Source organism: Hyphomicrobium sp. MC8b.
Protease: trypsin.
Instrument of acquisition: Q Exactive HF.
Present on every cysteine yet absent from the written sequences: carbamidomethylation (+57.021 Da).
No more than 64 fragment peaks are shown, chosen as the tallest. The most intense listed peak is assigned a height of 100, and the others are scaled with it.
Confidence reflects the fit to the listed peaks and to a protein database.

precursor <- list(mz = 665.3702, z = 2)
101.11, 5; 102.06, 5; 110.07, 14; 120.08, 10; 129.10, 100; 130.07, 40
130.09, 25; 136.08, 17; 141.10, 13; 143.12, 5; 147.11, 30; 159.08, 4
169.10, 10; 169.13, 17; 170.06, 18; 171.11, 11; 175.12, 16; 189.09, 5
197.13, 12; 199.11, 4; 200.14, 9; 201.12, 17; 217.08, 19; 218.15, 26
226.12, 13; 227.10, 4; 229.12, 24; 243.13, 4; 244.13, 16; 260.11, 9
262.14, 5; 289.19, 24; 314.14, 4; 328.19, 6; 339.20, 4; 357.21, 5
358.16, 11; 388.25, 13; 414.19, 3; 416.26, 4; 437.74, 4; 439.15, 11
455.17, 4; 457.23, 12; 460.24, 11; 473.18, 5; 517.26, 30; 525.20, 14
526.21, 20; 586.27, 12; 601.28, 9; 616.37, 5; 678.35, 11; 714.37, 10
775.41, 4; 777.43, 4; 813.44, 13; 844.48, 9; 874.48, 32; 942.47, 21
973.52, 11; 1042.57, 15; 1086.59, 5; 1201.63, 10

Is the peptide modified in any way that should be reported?
None.

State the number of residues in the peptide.
Residue count: 12.

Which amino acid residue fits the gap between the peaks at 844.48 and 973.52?
Measured gap 129.04 versus residue mass 129.04: a match to glutamate (E).

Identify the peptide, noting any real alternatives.
KDLEDIVEVAAK
ID confidence: 99%

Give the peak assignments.
101.11 a1, 102.06 immonium E, 129.10 y1-H2O, 130.09 y1-NH3, 147.11 y1, 200.14 y2-H2O, 201.12 y2-NH3, 218.15 y2, 226.12 b2-H2O, 227.10 b2-NH3, 244.13 b2, 289.19 y3, 328.19 internal-DIV, 339.20 b3-H2O, 357.21 b3, 358.16 internal-DLE, 388.25 y4, 457.23 internal-EDIV, 601.28 b5, 616.37 y6, 714.37 b6, 813.44 b7, 844.48 y8, 942.47 b8, 973.52 y9, 1201.63 y11

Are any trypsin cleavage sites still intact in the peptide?
Missed cleavage count: 1; located after K1.